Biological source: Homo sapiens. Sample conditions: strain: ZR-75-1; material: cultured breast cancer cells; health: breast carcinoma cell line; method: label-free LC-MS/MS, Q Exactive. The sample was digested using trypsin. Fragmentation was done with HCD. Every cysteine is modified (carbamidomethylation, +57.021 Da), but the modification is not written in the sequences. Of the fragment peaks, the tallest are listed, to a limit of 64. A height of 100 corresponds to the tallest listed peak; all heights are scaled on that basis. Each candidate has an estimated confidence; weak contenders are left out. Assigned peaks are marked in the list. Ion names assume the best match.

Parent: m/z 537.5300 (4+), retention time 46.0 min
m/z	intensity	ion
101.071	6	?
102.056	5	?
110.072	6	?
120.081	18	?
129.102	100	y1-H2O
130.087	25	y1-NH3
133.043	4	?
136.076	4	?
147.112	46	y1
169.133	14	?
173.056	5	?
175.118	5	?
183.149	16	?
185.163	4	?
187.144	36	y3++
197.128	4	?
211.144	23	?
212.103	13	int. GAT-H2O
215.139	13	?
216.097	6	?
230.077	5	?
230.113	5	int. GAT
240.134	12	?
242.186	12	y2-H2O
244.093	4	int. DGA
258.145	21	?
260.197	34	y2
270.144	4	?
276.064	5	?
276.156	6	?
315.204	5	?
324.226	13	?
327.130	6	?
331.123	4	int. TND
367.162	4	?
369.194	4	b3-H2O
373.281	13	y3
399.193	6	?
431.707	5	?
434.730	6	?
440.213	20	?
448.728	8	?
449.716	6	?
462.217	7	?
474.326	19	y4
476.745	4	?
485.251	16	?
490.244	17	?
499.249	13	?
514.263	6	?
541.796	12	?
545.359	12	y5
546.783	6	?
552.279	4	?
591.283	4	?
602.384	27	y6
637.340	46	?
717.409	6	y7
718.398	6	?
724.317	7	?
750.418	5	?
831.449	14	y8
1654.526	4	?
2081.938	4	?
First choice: (+43.01)-MLVDDIGDVTITNDGATILK (prob. 0.90)
Chemical formula: C91H155N23O34S; Bond coverage: 8 of 19; Protein's organism: Homo sapiens; Measured neutral mass: 2146.091 Da; Residues whose order the peaks leave open: M1-T12